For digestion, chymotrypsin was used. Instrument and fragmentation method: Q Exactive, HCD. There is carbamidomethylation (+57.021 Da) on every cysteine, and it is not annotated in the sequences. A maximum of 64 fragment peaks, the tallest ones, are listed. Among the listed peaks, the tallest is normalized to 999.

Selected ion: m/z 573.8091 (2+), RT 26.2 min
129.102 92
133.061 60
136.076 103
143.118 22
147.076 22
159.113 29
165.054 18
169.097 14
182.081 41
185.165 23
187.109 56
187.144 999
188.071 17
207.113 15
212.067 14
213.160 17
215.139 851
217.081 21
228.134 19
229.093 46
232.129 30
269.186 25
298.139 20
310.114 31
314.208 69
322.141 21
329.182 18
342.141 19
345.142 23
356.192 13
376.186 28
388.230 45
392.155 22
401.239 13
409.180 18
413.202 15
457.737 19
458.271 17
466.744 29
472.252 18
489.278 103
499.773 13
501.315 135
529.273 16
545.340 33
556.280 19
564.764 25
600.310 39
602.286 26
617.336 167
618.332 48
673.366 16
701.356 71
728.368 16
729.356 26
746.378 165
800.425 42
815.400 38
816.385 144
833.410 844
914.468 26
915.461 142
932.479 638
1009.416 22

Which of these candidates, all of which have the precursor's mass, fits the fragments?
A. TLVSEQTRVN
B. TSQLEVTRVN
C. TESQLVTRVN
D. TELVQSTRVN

TLVSEQTRVN, choice A.

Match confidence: 99%
Assignments:
- y1+, 133.061
- y2+, 232.129
- y3+, 388.230
- y4+, 489.278
- y5+, 617.336
- y6+, 746.378
- y7+, 833.410
- y8+, 932.479
- y8++, 466.744
- b2+, 215.139
- b3+, 314.208
- b4+, 401.239
- y4-NH3+, 472.252
- y5-NH3+, 600.310
- y6-H2O+, 728.368
- y6-NH3+, 729.356
- y7-H2O+, 815.400
- y7-NH3+, 816.385
- y8-H2O+, 914.468
- y8-NH3+, 915.461
- y8-H2O++, 457.737
- a2+, 187.144
- int VS-CO, 159.113
- int VS-H2O, 169.097
- int LV-CO, 185.165
- int VS, 187.109
- int LV, 213.160
- int SE, 217.081
- int SEQ, 345.142